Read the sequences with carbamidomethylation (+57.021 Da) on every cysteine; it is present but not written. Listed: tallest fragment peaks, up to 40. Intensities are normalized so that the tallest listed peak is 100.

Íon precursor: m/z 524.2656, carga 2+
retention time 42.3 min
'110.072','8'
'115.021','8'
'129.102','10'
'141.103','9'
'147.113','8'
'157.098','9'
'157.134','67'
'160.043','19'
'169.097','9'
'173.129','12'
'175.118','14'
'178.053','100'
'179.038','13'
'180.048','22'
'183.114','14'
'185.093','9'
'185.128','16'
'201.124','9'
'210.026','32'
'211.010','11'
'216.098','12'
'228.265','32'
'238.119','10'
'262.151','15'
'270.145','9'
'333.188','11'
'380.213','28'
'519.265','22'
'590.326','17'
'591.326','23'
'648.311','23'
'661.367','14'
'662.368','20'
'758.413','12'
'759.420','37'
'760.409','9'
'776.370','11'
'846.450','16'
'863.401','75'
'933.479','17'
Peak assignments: 175.118 y1 +R, 262.151 y2 +S, 333.188 y3 +A, 519.265 y4 +W, 648.311 y5 +E, 776.370 y6 +Q, 863.401 y7 +S, 185.128 b2 +AI, 157.134 a2
Best hit: AISQEWASR
P(correct): 99%
Close rivals: none in contention
Mods: none; Formula: C45H70N14O15; Calculated mass: 1046.5145 Da; Bond coverage: 7 of 8

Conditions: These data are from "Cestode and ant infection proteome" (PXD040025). The sample material stems from Temnothorax nylanderi. Haemolymph in ammonium bicarbonate, reduced (DTT), alkylated (iodoacetamide), LysC/trypsin digested, C18 StageTip; nanoLC 50 cm C18, 90 min gradient, Orbitrap Exploris 480 Top20 DDA with HCD. Digestion protease: trypsin. Fragmentation was carried out by HCD.